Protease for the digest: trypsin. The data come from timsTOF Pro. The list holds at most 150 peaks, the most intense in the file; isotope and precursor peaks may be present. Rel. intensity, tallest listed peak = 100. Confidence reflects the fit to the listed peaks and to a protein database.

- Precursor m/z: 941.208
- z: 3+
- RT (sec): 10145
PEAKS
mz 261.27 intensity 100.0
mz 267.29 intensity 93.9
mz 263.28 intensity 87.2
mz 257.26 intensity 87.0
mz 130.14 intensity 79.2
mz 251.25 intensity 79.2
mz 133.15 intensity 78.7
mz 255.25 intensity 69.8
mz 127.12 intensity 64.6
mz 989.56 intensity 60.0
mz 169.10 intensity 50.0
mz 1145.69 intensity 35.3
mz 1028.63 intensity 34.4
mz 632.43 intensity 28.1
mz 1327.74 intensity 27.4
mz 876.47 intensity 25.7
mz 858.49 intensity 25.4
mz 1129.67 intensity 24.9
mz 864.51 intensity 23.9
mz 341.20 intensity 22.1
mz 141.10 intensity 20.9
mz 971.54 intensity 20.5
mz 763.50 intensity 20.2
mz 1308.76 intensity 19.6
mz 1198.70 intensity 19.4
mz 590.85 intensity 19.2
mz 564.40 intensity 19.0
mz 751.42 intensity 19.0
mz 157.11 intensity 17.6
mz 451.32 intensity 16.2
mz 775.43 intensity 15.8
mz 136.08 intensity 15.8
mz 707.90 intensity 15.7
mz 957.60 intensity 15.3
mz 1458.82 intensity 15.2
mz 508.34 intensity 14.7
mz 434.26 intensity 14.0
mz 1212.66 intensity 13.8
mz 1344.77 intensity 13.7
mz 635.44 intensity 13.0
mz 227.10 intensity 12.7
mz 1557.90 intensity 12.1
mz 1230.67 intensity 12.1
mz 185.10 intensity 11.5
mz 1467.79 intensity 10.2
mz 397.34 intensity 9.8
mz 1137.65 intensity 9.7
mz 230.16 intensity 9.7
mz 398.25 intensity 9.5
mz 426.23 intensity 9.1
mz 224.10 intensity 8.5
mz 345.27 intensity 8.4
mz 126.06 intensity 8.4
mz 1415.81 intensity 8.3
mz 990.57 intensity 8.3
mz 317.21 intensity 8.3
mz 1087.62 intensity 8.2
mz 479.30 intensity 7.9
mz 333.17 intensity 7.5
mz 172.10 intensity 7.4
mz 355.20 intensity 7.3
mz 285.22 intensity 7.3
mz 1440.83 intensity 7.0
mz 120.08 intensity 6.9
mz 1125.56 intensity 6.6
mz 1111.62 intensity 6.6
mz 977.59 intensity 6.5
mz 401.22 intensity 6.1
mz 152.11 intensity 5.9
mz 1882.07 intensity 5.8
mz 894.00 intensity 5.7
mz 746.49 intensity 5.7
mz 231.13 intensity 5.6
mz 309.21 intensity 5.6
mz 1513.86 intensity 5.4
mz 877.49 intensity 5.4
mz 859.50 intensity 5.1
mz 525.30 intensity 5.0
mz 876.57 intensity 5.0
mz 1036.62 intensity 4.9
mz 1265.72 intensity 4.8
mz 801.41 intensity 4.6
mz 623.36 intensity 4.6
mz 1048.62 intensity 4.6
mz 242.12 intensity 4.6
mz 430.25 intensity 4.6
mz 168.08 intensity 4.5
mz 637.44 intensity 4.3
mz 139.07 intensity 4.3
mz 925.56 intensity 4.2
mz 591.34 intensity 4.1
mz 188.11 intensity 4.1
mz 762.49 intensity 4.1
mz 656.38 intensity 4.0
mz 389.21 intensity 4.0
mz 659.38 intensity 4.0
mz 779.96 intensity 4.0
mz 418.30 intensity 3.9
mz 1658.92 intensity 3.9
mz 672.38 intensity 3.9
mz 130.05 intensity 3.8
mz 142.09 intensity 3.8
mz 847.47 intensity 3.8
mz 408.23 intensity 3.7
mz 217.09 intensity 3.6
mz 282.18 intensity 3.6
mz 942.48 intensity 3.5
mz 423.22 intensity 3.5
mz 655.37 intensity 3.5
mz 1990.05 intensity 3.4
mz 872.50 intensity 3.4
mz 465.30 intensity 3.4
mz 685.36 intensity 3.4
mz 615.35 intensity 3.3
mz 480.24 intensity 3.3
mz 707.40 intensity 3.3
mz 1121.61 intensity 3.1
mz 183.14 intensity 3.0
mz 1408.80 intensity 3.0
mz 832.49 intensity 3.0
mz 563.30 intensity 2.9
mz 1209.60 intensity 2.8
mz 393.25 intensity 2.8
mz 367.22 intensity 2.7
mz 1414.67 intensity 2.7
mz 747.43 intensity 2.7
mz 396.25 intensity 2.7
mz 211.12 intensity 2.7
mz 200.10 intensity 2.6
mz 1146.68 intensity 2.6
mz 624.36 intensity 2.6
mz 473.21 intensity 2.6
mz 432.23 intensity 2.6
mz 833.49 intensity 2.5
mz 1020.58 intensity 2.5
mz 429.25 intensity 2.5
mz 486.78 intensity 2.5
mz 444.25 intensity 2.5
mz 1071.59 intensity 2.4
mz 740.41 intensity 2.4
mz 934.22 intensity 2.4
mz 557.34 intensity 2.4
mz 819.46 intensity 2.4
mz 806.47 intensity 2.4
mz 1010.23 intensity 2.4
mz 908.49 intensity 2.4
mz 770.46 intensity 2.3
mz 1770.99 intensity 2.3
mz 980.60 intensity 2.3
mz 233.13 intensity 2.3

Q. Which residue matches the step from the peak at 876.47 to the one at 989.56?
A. With a residue mass of 113.08, leucine or isoleucine (L/I) matches the gap of 113.09.

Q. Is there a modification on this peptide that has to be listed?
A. Yes. Modification entry: a TMTpro tag on the N-terminus and a TMTpro tag on K21.

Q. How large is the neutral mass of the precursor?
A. 2820.602 Da, from (m/z − 1.00728) × 3.

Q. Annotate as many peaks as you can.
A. 451.32 = y1 +K(+304.21); 508.34 = y2 +G; 623.36 = y3 +D; 751.42 = y4 +Q; 864.51 = y5 +L; 977.59 = y6 +I; 1048.62 = y7 +A; 1145.69 = y8 +P; 1308.76 = y9 +Y; 434.26 = b1 +(+304.21)-E; 775.43 = b4 +PPF; 876.47 = b5 +T; 989.56 = b6 +L; 1230.67 = b9 +PSG; 1513.86 = b12 +LAV; 847.47 = y5-NH3; 1137.65 = y19-NH3++; 971.54 = b6-H2O; 1212.66 = b9-H2O; 1658.92 = b13-H2O; 747.43 = a4; 282.18 = internal-PAI; 355.20 = internal-LPSG; 426.23 = internal-PSGLA; 525.30 = internal-PSGLAV; 120.08 = imm(F); 136.08 = imm(Y); 127.12 = reporter ion; 130.14 = reporter ion; 133.15 = reporter ion; 624.36 = y3 13C; 990.57 = b6 13C; 1146.68 = y8 13C

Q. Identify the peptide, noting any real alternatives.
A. (+304.21)-EPPFTLPSGLAVYPAILQDGK(+304.21)
P(correct): 0.99
Further peaks fit a co-eluting peptide: (+304.21)-ITIPEVATSELVQTC(+57.02)LQAIK(+304.21), 3+, precursor 941.55. Ions: 564.40 = y2; 632.43 = b3; 635.44 = y3; 763.50 = y4; 1028.63 = b7; 1036.62 = y6; 1265.72 = y8; 1557.90 = b12